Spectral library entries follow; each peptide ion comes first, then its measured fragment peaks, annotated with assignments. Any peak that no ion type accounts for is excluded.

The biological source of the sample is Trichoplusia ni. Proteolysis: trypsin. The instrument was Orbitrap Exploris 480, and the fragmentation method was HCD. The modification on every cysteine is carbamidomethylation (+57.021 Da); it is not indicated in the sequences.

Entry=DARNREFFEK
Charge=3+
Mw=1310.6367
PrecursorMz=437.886
   Product m/z      Rel. Int.          label
       120.081            100     immonium F
       129.102             98         y1-H2O
       130.086             96         y1-NH3
       147.113             53             y1
       159.076             16             a2
       187.071              6             b2
       258.144             14         y2-H2O
       276.155              8             y2
       277.118              6         int EF
       307.162              9           b5^2
       343.173              4             b3
       363.169              7       b6-NH3^2
       371.682             36           b6^2
       399.543             58           y9^3
       423.223              9             y3
       431.883              7 precursor-H2O^3
       432.215             12 precursor-NH3^3
       445.217             64           b7^2
       485.242              5           y7^2
       518.751             66           b8^2
       554.780              9       y8-NH3^2
       574.762              6       b9-NH3^2
       583.272             96           b9^2
       590.299              5       y9-NH3^2
       596.287              6         b5-NH3
       725.332             18         b6-NH3
       872.401             22         b7-NH3
      1019.470              7         b8-NH3
//
Chance of being right: 99%

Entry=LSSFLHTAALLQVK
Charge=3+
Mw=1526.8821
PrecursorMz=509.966
   Product m/z      Rel. Int.          label
       120.081            100     immonium F
       129.103              3         y1-H2O
       130.086              3         y1-NH3
       147.113              6             y1
       173.128              8             a2
       201.123              5             b2
       246.181              4             y2
       374.240              3             y3
       481.792              5       y9-H2O^2
       487.324              3             y4
       490.798              7           y9^2
       612.363              3      y11-NH3^2
       664.393              3          y12^2
       742.482              3             y7
       843.531              8             y8
       928.487              3             b9
       980.588              6             y9
      1041.581              3            b10
//
Chance of being right: 99%

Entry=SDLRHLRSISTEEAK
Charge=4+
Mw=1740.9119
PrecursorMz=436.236
   Product m/z      Rel. Int.          label
       129.102            100         y1-H2O
       130.086             78         y1-NH3
       147.113             89             y1
       175.072             13             a2
       200.140             11         y2-H2O
       203.066             13             b2
       218.150             67             y2
       322.515             17           b8^3
       329.182             43         y3-H2O
       347.193             19             y3
       389.219             13          b10^3
       431.238             11       b7-NH3^2
       439.752             10           b7^2
       458.224             19         y4-H2O
       476.236             21             y4
       483.266             14           b8^2
       513.956             24          y13^3
       539.809             29           b9^2
       552.300             37          y14^3
       574.319             39      b10-H2O^2
       577.283             13             y5
       583.326             36          b10^2
       624.843             32      b11-H2O^2
       633.851             22          b11^2
       698.370             32          b12^2
//
Chance of being right: 99%

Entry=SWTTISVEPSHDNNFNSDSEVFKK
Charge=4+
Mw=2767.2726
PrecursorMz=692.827
   Product m/z      Rel. Int.          label
       120.081             47     immonium F
       129.102             32         y1-H2O
       130.086             20         y1-NH3
       147.113             11             y1
       159.092             12     immonium W
       246.123            100             a2
       274.118             75             b2
       275.208             14             y2
       422.276             18             y3
       458.203             15         b4-H2O
       737.420             21             y6
       840.882             13          y14^2
       852.448             11             y7
       923.922             10      y16-H2O^2
       924.415             16      y16-NH3^2
       932.927             66          y16^2
       939.478             24             y8
       988.441             15      y17-H2O^2
       988.941             21      y17-NH3^2
       997.448             14          y17^2
      1053.523             24             y9
      1081.986             18      y19-NH3^2
      1090.497             50          y19^2
      1147.038             14          y20^2
//
Chance of being right: 99%